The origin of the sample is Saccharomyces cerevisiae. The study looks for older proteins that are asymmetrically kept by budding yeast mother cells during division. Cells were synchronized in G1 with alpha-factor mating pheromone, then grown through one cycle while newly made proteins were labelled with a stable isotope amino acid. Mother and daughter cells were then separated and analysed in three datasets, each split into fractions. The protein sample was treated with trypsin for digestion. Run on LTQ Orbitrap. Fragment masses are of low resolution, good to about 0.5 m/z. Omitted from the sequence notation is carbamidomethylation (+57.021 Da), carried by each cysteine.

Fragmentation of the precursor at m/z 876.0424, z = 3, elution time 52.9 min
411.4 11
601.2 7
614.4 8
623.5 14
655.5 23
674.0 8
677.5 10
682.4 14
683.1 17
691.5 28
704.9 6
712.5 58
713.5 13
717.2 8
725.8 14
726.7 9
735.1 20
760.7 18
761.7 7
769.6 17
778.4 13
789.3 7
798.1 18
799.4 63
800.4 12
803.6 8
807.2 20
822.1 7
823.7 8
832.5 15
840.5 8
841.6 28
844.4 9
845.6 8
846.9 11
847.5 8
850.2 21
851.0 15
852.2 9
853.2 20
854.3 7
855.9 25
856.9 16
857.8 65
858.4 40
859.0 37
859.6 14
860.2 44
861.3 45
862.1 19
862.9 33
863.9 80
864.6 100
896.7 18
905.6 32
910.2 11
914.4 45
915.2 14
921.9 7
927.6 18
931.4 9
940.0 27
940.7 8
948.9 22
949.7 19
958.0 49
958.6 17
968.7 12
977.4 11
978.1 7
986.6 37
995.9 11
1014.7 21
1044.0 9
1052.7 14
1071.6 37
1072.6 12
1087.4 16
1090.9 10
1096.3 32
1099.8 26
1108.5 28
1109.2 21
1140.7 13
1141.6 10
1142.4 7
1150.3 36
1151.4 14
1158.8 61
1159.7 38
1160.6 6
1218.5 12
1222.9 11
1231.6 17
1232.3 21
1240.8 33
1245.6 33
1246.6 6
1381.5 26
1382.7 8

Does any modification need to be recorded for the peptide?
No reportable modification.

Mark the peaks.
y_7: 799.4
y_11 or b_23 2+: 1158.8
y_6: 712.5
b_19 2+: 958.0
b_18 2+: 914.4
b_20 2+: 986.6
y_10: 1071.6
b_23-H2O 2+: 1150.3
b_24 2+: 1240.8
y_12: 1245.6
b_18-H2O 2+: 905.6
y_21 2+: 1096.3
b_22 2+: 1108.5
b_13 2+: 691.5
y_5: 655.5
y_9: 1014.7
b_16 2+: 807.2
b_14 2+: 735.1
y_15 2+ or b_16-H2O 2+: 798.1
y_8: 927.6
b_13-H2O 2+: 682.4
y_12 2+: 623.5
y_20 2+: 1052.7
b_15 2+: 778.4
y_6 isotope: 713.5
y_7 isotope: 800.4
y_10 isotope: 1072.6
b_12: 1218.5
y_3: 411.4
y_12-H2O 2+: 614.4
y_13 2+: 704.9
y_12 isotope: 1246.6

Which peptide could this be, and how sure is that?
SGYQSNNSHGDAYSSGSQSGPFTYK
Match confidence: 99%
Other possibilities: none

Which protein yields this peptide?
Protein phosphatase 2C homolog 7, mitochondrial (PTC7, P38797), residues 38 to 62.

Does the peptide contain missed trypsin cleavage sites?
No, none.

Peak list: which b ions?
b12, b13, b14, b15, b16, b18, b19, b20, b22 and b24.